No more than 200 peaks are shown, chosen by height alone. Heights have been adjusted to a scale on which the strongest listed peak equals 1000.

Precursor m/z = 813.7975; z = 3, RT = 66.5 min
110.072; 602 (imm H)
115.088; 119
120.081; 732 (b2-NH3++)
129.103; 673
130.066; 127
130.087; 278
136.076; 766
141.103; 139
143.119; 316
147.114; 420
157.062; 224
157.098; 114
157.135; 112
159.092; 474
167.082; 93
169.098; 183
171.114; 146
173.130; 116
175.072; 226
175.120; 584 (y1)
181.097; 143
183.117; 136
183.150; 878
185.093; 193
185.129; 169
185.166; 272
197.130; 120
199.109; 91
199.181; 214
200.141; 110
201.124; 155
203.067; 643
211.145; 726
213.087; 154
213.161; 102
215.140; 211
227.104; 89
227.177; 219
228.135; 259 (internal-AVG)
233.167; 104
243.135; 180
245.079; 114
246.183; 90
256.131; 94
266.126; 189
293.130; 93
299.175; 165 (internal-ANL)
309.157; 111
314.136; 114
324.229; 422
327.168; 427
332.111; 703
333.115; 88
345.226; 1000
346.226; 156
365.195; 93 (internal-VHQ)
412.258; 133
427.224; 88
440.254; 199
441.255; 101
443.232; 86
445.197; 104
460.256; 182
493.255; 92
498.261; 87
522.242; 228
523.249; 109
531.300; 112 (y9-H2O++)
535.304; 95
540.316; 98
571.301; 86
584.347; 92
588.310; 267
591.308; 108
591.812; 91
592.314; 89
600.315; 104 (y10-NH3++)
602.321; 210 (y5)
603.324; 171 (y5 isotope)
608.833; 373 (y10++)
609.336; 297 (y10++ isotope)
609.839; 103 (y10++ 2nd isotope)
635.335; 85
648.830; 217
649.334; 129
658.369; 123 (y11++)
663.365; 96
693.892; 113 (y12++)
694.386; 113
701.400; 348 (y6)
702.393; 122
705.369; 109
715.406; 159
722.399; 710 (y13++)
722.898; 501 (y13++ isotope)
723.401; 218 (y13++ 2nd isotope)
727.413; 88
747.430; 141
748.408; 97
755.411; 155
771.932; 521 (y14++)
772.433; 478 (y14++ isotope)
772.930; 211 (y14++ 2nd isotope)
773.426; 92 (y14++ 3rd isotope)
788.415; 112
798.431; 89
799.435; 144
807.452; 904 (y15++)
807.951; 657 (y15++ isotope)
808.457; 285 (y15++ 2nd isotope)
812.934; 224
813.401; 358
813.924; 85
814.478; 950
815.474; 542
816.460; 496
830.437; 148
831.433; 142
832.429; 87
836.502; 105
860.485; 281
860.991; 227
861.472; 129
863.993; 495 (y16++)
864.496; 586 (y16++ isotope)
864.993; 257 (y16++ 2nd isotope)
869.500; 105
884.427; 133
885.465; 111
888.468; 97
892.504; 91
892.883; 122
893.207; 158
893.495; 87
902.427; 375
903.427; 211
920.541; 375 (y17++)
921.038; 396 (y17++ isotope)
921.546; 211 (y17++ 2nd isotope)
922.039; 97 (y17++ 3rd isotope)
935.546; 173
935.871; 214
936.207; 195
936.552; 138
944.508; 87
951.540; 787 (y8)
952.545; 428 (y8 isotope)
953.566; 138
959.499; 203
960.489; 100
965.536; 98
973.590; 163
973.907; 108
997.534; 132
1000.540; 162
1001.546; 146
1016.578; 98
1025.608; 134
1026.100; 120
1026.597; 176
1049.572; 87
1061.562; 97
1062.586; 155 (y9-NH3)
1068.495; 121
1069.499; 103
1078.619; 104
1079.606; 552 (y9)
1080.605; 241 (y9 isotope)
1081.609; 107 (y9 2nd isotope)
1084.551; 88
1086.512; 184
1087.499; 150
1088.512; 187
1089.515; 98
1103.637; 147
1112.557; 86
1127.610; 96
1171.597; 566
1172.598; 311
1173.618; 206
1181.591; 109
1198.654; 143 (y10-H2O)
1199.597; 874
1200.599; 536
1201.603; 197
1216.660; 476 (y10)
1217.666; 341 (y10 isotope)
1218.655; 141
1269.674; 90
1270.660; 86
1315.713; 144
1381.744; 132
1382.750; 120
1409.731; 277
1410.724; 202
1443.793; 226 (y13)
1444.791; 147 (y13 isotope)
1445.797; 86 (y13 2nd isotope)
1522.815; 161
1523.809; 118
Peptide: RVAVSSLLAVGAVHQHLVANLER
Certainty: 0.90
Chemical formula: C107H183N35O30
Precursor error: -6.7 ppm
Matched intensity: 33%
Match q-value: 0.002
Measured neutral mass: 2438.371 Da
Peptide ends: one end was not made by the enzyme
Residues the ladder does not order: R1-S6, H16-L17, A19-E22

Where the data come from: The protein sample was treated with trypsin for digestion. Fragmentation was done with HCD.